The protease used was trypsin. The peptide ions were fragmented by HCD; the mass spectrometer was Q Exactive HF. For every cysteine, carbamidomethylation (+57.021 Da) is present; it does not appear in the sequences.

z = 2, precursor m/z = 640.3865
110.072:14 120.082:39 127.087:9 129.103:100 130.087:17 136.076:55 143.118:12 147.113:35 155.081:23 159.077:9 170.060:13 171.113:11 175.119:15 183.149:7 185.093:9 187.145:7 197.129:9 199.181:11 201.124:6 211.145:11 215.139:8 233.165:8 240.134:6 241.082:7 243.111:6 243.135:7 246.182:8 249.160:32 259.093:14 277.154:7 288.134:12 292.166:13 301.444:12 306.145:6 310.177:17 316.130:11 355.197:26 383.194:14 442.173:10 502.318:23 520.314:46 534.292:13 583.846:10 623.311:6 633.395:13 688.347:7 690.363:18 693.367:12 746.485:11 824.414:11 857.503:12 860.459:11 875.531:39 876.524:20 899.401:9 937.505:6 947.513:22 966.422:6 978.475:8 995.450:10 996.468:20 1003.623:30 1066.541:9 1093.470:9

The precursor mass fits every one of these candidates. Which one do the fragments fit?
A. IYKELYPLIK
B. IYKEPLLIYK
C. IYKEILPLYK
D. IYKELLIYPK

Choice C (IYKEILPLYK).

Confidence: secure
Annotated peaks: 129.103 is y1-H2O, 130.087 is y1-NH3, 136.076 is immonium Y, 147.113 is y1, 249.160 is a2, 277.154 is b2, 292.166 is y2-H2O, 310.177 is y2, 502.318 is y8++, 520.314 is y4, 534.292 is b4, 583.846 is y9++, 633.395 is y5, 746.485 is y6, 857.503 is b7, 875.531 is y7, 1003.623 is y8